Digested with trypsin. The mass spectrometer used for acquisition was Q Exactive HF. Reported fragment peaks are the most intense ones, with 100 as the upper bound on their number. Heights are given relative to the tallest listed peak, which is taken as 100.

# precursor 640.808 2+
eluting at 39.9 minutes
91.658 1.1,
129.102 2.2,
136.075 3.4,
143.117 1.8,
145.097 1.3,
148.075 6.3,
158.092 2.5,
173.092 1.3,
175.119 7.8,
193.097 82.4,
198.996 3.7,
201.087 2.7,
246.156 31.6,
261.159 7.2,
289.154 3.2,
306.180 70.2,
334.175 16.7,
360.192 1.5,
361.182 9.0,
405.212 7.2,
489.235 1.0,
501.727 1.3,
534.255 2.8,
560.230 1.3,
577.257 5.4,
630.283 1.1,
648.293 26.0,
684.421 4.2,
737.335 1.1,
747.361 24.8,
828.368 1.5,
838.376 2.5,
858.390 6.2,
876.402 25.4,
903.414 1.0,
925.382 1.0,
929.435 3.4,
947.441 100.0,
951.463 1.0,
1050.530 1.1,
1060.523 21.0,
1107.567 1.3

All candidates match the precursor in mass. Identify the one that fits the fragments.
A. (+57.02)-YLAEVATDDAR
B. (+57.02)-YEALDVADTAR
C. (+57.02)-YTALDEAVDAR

A fits best. Matches (b and y ions) = 12 for A, 5 for B and 4 for C.

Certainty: fairly confident, 85%
Assignments: 947.441 is y9, 193.097 is a1, 306.180 is a2, 246.156 is y2, 648.293 is y6, 876.402 is y8, 747.361 is y7, 1060.523 is y10, 334.175 is b2, 361.182 is y3, 175.119 is y1, 405.212 is b3, 858.390 is y8-H2O, 577.257 is y5, 929.435 is y9-H2O, 136.075 is Y immonium, 534.255 is b4, 201.087 is int. AE, 158.092 is y1-NH3, 560.230 is y5-NH3, 145.097 is int. AT-CO, 173.092 is int. AT, 630.283 is y6-H2O